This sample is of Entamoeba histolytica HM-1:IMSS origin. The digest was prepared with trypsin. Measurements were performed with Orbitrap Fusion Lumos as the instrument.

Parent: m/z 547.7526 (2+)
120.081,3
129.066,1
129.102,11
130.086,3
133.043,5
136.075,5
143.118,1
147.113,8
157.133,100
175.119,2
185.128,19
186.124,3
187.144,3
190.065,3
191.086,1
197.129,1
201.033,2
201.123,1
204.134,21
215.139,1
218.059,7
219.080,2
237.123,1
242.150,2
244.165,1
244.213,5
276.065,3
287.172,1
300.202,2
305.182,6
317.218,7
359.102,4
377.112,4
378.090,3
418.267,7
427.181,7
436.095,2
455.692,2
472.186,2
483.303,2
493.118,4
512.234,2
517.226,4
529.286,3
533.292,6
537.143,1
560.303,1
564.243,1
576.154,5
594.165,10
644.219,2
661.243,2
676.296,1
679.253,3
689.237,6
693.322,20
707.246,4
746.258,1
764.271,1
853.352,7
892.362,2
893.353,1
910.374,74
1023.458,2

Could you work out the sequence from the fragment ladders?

The precursor at m/z 547.7526 with charge 2+ has a neutral mass of 1093.491 Da.

y series from the C-terminal end, starting value H2O + H+ (19.018):
y1 147.113: +128.095 = K
y2 204.134: +57.021 = G
y3 317.218: +113.084 = L/I
y4 418.267: +101.049 = T
y5 533.292: +115.025 = D
y6 693.322: +160.030 = C(+57.02)
y7 853.352: +160.030 = C(+57.02)
y8 910.374: +57.022 = G
y9 1023.458: +113.084 = L/I
From: last y ion; to: whole peptide (MH+); difference: 71.04 = A

Reading the b ions from the N-terminus, with a proton (1.007) as the start:
b2 185.128: +184.121 = possibly A + L/I (order not shown)
b3 242.150: +57.022 = G

Calculated mass 1093.490 Da; matched peptide AIGC(cam)C(cam)DTIGK. The mass differences alone cannot distinguish L from I.

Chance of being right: 99%
Fragment ions: 147.113 = y1; 204.134 = y2; 317.218 = y3; 418.267 = y4; 533.292 = y5; 693.322 = y6; 853.352 = y7; 427.181 = y7++; 910.374 = y8; 455.692 = y8++; 1023.458 = y9; 512.234 = y9++; 185.128 = b2; 242.150 = b3; 129.102 = y1-H2O; 130.086 = y1-NH3; 186.124 = y2-H2O; 676.296 = y6-NH3; 892.362 = y8-H2O; 893.353 = y8-NH3; 157.133 = a2; 187.144 = int. TI-CO; 190.065 = int. GC(cam)-CO; 197.129 = int. TI-H2O; 215.139 = int. TI; 218.059 = int. GC(cam); 276.065 = int. C(cam)D; 359.102 = int. C(cam)DT-H2O; 377.112 = int. C(cam)DT; 378.090 = int. GC(cam)C(cam); 436.095 = int. C(cam)C(cam)D; 493.118 = int. GC(cam)C(cam)D; 537.143 = int. C(cam)C(cam)DT; 133.043 = imm C(cam)